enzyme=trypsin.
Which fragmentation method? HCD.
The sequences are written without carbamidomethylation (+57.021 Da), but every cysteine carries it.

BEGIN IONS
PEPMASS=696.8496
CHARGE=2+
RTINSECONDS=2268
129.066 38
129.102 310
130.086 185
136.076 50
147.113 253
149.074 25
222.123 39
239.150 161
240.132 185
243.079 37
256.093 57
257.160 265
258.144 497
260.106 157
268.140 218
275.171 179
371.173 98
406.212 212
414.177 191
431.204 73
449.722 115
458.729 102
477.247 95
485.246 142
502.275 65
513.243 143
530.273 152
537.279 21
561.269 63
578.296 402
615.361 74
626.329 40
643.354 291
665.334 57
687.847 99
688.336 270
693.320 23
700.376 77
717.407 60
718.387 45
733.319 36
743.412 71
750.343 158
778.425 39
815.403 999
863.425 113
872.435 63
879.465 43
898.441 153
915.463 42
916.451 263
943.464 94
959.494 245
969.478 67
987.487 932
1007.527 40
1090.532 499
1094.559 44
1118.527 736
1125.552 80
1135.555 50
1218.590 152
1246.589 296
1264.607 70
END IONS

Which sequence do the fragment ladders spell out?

With m/z 696.8496 and charge 2+, the precursor has a neutral mass of 1391.685 Da.

y-ion ladder, read starting at the C-terminus, from H2O plus a proton (19.018):
y1 147.113: +128.095 = K
y2 275.171: +128.058 = Q
y3 406.212: +131.041 = M
y4 477.247: +71.035 = A
y5 578.296: +101.049 = T
y6 693.320: +115.024 = D
y7 750.343: +57.023 = G
y8 863.425: +113.082 = L/I
y10 1125.552: +262.127 = tentatively V + Y, order unknown
From the final y ion to the full peptide (MH+): 267.14 = an open gap

b series, N-terminal residue first, counted from a proton (1.007):
b ion 268.140: +267.133 = an open gap
b ion 431.204: +163.064 = Y
b ion 530.273: +99.069 = V
b ion 643.354: +113.081 = L/I
b ion 700.376: +57.022 = G
b ion 815.403: +115.027 = D
b ion 916.451: +101.048 = T
b ion 987.487: +71.036 = A
b ion 1118.527: +131.040 = M
b ion 1246.589: +128.062 = Q
Final b -> MH+ less water: 128.09 = K

Result: [267.133 Da]YVLGDTAMQK, incomplete where a mass is shown. I and L are not distinguished.

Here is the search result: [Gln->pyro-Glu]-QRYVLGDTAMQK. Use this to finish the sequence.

267.133: [Gln->pyro-Glu]-QR, 267.133 by calculation
The peptide's calculated mass is 1391.687 Da.

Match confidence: 99%
Assigned peaks:
129.102,y1-H2O
130.086,y1-NH3
136.076,imm Y
147.113,y1
257.160,y2-H2O
258.144,y2-NH3
260.106,int(MQ)
268.140,b2
275.171,y2
406.212,y3
414.177,b3-NH3
431.204,b3
449.722,b8-H2O++
458.729,b8++
477.247,y4
485.246,b9-H2O++
502.275,a4
513.243,b4-NH3
530.273,b4
561.269,y5-NH3
578.296,y5
615.361,a5
626.329,b5-NH3
643.354,b5
687.847,precursor-H2O++
688.336,precursor-NH3++
693.320,y6
700.376,b6
733.319,y7-NH3
750.343,y7
815.403,b7
863.425,y8
898.441,b8-H2O
916.451,b8
959.494,a9
969.478,b9-H2O
987.487,b9
1090.532,a10
1118.527,b10
1125.552,y10
1218.590,a11
1246.589,b11